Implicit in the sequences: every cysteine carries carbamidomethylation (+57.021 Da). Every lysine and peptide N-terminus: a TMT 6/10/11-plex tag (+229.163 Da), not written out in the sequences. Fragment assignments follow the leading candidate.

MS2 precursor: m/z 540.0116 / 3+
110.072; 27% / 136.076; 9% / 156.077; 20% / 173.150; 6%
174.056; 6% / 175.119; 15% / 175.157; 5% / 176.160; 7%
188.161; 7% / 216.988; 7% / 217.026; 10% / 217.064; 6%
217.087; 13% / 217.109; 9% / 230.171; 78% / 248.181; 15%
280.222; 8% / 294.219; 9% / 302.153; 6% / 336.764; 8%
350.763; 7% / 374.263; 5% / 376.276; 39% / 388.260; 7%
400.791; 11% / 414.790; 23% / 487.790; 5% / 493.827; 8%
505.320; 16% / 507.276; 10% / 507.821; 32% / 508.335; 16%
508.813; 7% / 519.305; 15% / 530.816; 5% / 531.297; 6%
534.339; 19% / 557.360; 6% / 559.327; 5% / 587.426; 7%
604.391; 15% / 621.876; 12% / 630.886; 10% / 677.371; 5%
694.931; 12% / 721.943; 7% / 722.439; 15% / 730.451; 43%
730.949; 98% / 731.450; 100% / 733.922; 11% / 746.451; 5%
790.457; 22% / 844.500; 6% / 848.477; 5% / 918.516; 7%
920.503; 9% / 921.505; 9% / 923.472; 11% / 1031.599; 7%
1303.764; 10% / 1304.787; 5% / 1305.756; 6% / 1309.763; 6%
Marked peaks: 230.171 tag ion | 376.276 y1 | 507.821 b5++ | 414.790 b3++ | 790.457 y5 | 534.339 precursor-NH3+++ | 505.320 y2 | 604.391 y3 | 621.876 b7++ | 294.219 b1++ | 350.763 b2++ | 918.516 y6 | 587.426 b1 | 1031.599 y7 | 557.360 b6++
Peptide: KLQGEVEK [0.99]
Modifications: only the fixed ones | Molecular formula: C64[13C]12H131N14[15N]3O20 | Mass error: +3.7 ppm | Share of listed intensity explained: 31% | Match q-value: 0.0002 | Measured neutral mass: 1617.013 Da

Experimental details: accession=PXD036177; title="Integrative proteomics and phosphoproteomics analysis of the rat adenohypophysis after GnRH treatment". Origin (species): Rattus norvegicus. Sample details: material: adenohypophysis; multiplexed conditions: negative control and GnRH (gonadorelin) treated. Proteolytic enzyme: trypsin. These are HCD spectra acquired on Q Exactive HF.